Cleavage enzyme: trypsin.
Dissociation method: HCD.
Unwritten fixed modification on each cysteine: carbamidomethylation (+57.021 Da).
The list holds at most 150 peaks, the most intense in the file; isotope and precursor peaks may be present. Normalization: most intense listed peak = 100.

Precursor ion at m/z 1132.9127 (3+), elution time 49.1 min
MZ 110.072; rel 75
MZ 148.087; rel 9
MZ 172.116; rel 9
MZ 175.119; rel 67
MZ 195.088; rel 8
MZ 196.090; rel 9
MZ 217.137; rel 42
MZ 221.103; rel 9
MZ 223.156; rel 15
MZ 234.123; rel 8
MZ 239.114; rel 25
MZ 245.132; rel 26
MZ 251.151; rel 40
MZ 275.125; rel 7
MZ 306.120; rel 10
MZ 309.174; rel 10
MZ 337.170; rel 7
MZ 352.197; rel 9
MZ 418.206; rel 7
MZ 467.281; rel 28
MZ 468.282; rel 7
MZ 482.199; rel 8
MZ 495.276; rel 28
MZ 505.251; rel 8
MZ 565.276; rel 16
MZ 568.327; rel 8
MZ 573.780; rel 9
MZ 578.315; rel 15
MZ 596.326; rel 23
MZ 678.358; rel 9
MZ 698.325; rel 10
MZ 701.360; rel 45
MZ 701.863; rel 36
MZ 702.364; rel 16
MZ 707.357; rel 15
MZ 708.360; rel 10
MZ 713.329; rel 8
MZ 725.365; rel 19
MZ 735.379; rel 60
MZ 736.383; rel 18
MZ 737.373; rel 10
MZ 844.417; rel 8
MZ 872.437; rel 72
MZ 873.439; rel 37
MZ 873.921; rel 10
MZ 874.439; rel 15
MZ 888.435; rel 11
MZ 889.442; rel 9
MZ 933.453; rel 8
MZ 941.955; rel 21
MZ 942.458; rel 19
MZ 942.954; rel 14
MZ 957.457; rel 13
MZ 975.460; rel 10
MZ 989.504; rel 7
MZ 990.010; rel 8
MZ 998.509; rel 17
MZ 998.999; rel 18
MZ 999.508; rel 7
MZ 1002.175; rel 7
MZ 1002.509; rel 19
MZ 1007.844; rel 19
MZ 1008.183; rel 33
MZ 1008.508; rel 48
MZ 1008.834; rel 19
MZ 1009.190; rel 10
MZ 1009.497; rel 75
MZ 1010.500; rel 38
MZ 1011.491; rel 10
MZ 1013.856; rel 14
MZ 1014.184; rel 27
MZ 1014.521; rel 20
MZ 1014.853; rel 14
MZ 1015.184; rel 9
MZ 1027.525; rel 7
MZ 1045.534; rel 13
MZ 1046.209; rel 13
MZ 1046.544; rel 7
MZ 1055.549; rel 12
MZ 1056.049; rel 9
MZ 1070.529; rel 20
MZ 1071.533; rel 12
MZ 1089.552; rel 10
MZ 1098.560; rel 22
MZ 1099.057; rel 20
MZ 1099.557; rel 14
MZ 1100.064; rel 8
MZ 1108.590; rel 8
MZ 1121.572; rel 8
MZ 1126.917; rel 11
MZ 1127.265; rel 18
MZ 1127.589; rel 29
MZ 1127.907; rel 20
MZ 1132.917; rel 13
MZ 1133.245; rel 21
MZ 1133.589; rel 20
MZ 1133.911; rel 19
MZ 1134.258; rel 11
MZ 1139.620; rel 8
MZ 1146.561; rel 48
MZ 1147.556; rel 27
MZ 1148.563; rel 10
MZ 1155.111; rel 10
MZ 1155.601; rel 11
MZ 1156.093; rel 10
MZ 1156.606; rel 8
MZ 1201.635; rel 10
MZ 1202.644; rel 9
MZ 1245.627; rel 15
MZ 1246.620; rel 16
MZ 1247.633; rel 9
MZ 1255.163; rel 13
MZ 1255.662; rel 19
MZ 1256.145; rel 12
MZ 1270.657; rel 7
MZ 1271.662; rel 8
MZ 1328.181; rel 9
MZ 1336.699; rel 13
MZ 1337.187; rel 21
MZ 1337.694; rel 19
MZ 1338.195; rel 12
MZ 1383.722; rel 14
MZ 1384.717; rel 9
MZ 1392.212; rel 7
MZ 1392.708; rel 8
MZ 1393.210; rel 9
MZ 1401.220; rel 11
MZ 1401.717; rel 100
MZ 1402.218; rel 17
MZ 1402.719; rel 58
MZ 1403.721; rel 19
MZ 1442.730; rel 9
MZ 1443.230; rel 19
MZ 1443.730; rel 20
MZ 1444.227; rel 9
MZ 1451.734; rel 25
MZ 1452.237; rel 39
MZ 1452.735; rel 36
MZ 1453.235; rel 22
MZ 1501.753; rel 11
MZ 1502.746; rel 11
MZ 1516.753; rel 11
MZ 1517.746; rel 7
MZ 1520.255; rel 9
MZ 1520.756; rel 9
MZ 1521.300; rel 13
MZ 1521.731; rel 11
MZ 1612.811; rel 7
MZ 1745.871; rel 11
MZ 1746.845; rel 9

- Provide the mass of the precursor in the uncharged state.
  The expression (m/z − 1.00728) × 3 evaluates to 3395.716 Da.

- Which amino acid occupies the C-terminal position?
  Arginine (R)

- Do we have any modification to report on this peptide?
  Modifications to report: none.

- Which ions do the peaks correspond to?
  110.07 immonium H, 175.12 y1, 195.09 internal HG, 217.14 a2, 221.10 internal HT-H2O, 223.16 internal LH-CO, 239.11 internal HT, 245.13 b2, 251.15 internal LH, 275.13 internal HH, 352.20 internal LHT, 418.21 y3, 467.28 a4, 468.28 a4 isotope, 482.20 internal HTQD, 495.28 b4, 505.25 y8^2+, 565.28 y4, 568.33 a5, 573.78 y9^2+, 578.32 b5-H2O, 596.33 b5, 678.36 y5, 701.36 y12^2+, 701.86 y12^2+ isotope, 702.36 y12^2+ 2nd isotope, 707.36 b6-H2O, 708.36 b6-H2O isotope, 725.37 b6, 735.38 y6, 736.38 y6 isotope, 872.44 y7, 873.44 y7 isotope, 874.44 y7 2nd isotope, 888.44 b7, 889.44 b7 isotope, 933.45 y16-NH3^2+, 941.96 y16^2+, 942.46 y16^2+ isotope, 942.95 y16^2+ 2nd isotope, 957.46 b8-H2O, 975.46 b8, 989.50 b17-H2O^2+, 990.01 b17-H2O^2+ isotope, 998.51 b17^2+, 1009.50 y8, 1010.50 y8 isotope, 1070.53 b9-H2O, 1071.53 b9-H2O isotope, 1089.55 y19-H2O^2+, 1098.56 y19^2+, 1099.06 y19^2+ isotope, 1099.56 y19^2+ 2nd isotope, 1100.06 y19^2+ 3rd isotope, 1126.92 p-H2O^3+, 1132.92 p^3+, 1133.25 p^3+ isotope, 1133.59 p^3+ 2nd isotope, 1146.56 y9, 1147.56 y9 isotope, 1148.56 y9 2nd isotope, 1155.11 y20^2+, 1201.64 b10, 1202.64 b10 isotope, 1245.63 y10, 1246.62 y10 isotope, 1247.63 y10 2nd isotope, 1255.16 y22^2+, 1255.66 y22^2+ isotope, 1270.66 b11-H2O, 1271.66 b11-H2O isotope, 1336.70 y23^2+, 1383.72 b12-H2O, 1384.72 b12-H2O isotope, 1392.21 y24-H2O^2+, 1392.71 y24-H2O^2+ isotope, 1393.21 y24-H2O^2+ 2nd isotope, 1401.22 y24^2+, 1401.72 y12, 1402.72 y12 isotope, 1403.72 y12 2nd isotope, 1442.73 y25-H2O^2+, 1443.23 y25-NH3^2+, 1443.73 y25-NH3^2+ isotope, 1444.23 y25-NH3^2+ 2nd isotope, 1451.73 y25^2+, 1452.24 y25^2+ isotope, 1452.74 y25^2+ 2nd isotope, 1453.24 y25^2+ 3rd isotope, 1516.75 y13, 1517.75 y13 isotope, 1520.26 y26^2+, 1520.76 y26^2+ isotope, 1745.87 y15

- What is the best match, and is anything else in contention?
  1. MLLHTEYSLLSLLHTQDGVVHHHGLFQDR (99%)

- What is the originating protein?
  Serine/threonine-protein kinase 40 (STK40, Q8N2I9), residues 88 to 116.

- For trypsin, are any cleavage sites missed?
  Missed sites: 0.

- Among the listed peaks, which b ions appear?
  b2, b4, b5, b6, b7, b8, b10 and b17.